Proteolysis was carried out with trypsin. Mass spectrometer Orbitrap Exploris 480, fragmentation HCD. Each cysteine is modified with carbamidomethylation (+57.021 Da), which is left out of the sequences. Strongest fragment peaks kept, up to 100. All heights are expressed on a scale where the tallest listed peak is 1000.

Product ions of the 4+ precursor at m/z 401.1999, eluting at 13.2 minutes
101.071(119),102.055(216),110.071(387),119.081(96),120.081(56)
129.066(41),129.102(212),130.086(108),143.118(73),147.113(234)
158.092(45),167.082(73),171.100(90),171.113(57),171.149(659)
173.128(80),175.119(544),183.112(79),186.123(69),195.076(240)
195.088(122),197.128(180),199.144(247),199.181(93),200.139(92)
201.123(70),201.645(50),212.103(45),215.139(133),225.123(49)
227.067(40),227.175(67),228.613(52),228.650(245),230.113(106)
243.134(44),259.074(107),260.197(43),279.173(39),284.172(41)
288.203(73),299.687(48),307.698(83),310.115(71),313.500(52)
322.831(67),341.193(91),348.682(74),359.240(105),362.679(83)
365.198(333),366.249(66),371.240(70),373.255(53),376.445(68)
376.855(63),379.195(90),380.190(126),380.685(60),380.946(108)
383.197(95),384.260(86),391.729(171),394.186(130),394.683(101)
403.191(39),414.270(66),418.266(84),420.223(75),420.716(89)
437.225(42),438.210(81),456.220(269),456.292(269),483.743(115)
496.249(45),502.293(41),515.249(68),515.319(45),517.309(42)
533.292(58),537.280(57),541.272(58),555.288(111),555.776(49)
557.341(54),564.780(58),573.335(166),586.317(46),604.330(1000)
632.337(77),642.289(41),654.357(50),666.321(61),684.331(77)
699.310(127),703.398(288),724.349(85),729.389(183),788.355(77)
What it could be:
1. QM(ox)VVHGHIEVN(deam)GHK (99%)
Mods: oxidation on M2 and deamidation on N11 | Formula: C68H108N22O21S | Error: -4.7 ppm | Share of listed intensity explained: 27% | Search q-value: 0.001 | Protein: Small ribosomal subunit protein uS4 (rpsD, A0A2A2UBY9) | Protein positions: 112-125 | Taxon: Streptomyces albidoflavus | Order taken from the database: Q1-V4, G6-H7
Peak identities: a1 at 101.07, imm E at 102.06, imm H at 110.07, y1-18 at 129.10, y1-17 at 130.09, y1 at 147.11, y3^2+ at 171.10, b2-64 at 212.10, y4^2+ at 228.61, b2-17 at 259.07, y2 at 284.17, int(N(deam)GH) at 310.12, y3 at 341.19, y10^3+ at 376.86, int(HIE) at 380.19, b7-18^2+ at 394.19, b7-17^2+ at 394.68, b7^2+ at 403.19, y4-18 at 438.21, y4 at 456.22, y9^2+ at 496.25, b9-18^2+ at 515.25, y5 at 555.29, y10-18^2+ at 555.78, y10^2+ at 564.78, y6-18 at 666.32, y6 at 684.33, b7-17 at 788.36